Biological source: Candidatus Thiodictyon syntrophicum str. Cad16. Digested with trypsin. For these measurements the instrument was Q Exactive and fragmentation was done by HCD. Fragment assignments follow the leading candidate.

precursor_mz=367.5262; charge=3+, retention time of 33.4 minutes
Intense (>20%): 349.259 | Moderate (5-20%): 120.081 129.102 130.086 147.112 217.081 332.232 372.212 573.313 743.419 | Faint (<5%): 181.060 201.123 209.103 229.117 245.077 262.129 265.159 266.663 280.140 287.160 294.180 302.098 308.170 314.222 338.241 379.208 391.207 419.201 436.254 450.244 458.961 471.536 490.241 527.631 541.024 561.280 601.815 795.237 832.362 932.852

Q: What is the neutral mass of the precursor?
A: Using (m/z − 1.00728) × 3, the mass is 1099.557 Da.

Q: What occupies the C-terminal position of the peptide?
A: K, lysine.

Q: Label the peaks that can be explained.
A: [(147.112, "y1"), (294.180, "y2"), (436.254, "y4"), (573.313, "y5"), (287.160, "y5 2+"), (743.419, "y7"), (372.212, "y7 2+"), (229.117, "b2"), (129.102, "y1-H2O"), (130.086, "y1-NH3"), (201.123, "a2"), (280.140, "HAA internal"), (302.098, "DEG internal"), (308.170, "GLH internal"), (379.208, "GLHA internal"), (120.081, "imm F")]

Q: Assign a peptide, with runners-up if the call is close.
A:
1) LDEGLHAAFK	90%